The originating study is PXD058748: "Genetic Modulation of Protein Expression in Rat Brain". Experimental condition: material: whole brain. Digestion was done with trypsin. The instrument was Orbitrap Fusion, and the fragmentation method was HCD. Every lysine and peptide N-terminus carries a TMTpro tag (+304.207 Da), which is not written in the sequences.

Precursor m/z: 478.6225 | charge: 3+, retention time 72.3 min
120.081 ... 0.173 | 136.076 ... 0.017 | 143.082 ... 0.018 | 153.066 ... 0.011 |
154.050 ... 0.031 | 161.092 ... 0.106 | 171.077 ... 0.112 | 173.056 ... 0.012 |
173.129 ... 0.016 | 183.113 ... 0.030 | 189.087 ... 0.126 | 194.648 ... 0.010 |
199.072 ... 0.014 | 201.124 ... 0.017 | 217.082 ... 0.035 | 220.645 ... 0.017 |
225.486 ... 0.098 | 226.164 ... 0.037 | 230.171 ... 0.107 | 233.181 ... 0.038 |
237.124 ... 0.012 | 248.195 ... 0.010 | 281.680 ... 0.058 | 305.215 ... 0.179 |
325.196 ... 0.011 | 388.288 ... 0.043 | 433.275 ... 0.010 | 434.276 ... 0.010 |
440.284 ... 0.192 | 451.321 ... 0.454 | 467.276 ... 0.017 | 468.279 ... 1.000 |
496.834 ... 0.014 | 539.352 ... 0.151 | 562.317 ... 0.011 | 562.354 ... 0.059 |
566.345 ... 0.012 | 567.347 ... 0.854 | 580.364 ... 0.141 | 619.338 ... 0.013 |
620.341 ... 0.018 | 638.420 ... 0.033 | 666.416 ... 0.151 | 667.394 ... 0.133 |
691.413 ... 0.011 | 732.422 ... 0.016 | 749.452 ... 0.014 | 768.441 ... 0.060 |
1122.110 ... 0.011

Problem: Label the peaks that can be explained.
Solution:
  451.321 y1
  226.164 y1++
  580.364 y2
  667.394 y3
  768.441 y4
  468.279 b1
  567.347 b2
  666.416 b3
  562.354 y2-H2O
  281.680 y2-H2O++
  325.196 y3-H2O++
  749.452 b4-H2O
  440.284 a1
  539.352 a2
  638.420 a3
  161.092 int TS-CO
  171.077 int TS-H2O
  173.129 int VT-CO
  183.113 int VT-H2O
  189.087 int TS
  199.072 int SE-H2O
  201.124 int VT
  217.082 int SE
  136.076 imm. Y
  305.215 whole tag

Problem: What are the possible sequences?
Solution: YVVTSEK, 98%

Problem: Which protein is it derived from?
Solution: Microtubule-associated protein 1A (Map1a, P34926), residues 942 to 948; the same sequence is also encoded elsewhere (other genes: 2).